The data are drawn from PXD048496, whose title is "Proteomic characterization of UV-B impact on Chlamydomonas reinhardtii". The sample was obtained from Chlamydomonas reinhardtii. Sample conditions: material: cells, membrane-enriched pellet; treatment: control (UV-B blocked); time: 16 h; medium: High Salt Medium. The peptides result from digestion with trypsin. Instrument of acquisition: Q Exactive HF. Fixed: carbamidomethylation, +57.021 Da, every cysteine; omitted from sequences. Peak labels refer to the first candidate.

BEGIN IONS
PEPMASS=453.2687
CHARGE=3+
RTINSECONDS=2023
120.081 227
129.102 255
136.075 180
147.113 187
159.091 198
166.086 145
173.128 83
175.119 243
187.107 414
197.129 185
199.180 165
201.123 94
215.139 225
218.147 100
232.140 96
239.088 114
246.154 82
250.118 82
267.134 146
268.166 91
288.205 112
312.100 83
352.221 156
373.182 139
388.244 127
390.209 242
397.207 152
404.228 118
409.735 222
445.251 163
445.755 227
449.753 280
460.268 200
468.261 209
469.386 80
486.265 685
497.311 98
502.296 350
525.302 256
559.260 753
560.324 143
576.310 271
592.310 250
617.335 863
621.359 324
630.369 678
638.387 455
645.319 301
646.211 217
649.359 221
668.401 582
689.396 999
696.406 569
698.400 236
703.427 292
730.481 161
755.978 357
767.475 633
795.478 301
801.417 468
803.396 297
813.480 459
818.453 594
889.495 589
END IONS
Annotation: y1-H2O 129.102; y1 147.113; a2 215.139; y6^2 352.221; y7^2 409.735; y8^2 445.251; y6 703.427; y7 818.453; y8 889.495
Call: ELLLADSKEVLK, 90%
PTMs: none
Chemical formula: C61H108N14O20
Share of listed intensity explained: 15%
Backbone bonds with an ion: 4 of 11
Order not fixed by the main ion series: E1-L4, S7-L11